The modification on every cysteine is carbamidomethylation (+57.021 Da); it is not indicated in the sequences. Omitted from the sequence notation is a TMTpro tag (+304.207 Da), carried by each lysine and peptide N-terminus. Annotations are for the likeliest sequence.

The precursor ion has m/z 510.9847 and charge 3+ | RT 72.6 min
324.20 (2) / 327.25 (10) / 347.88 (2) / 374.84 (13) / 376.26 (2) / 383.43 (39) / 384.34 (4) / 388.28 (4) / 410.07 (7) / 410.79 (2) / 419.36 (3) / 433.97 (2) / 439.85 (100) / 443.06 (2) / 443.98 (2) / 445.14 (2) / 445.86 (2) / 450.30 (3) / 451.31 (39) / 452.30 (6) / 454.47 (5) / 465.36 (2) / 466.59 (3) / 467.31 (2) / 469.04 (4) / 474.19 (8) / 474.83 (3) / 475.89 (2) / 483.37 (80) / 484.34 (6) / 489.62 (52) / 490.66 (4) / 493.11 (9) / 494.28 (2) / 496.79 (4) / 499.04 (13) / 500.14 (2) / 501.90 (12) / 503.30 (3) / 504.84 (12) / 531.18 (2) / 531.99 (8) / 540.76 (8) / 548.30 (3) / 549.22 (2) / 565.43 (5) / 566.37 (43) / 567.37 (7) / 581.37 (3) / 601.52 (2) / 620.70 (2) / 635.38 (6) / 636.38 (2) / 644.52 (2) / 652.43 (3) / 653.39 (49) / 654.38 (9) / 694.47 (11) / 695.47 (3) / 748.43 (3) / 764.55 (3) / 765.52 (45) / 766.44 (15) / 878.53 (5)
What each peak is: 327.25 y3^2+, 383.43 b4^2+, 419.36 y5^2+, 439.85 b5^2+, 451.31 y1, 452.30 y1 isotope, 483.37 b6^2+, 566.37 y2, 567.37 y2 isotope, 581.37 b2, 635.38 y3-18, 636.38 y3-18 isotope, 653.39 y3, 654.38 y3 isotope, 694.47 b3, 695.47 b3 isotope, 765.52 b4, 878.53 b5
Possible peptides:
1. LYLALSDK (confidence 0.99)
Modified residues: only the fixed ones | Precursor error: +0.6 ppm | Bond coverage: 6 of 7 | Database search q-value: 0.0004 | From protein: Nesprin-2 (SYNE2, Q8WXH0) | Protein positions: 4578-4585 | Protein's organism: Homo sapiens | Precursor neutral mass: 1529.932 Da

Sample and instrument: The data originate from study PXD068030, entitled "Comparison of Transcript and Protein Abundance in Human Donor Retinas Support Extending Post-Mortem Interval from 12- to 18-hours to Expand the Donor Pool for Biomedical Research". Origin (species): Homo sapiens. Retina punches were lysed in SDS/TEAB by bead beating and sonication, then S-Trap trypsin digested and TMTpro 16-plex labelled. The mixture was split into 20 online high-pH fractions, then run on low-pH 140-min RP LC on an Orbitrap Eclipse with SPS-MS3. Sample details: material: retina (macular punch inferior to fovea); mixed in multiplex: post-mortem interval 12 h and 18 h, 7 donors; fraction: high pH fraction 34% acetonitrile. Proteins were proteolysed with trypsin. MS/MS on Orbitrap Eclipse, fragmentation by CID. MS2 resolution: low (0.5 m/z tolerance).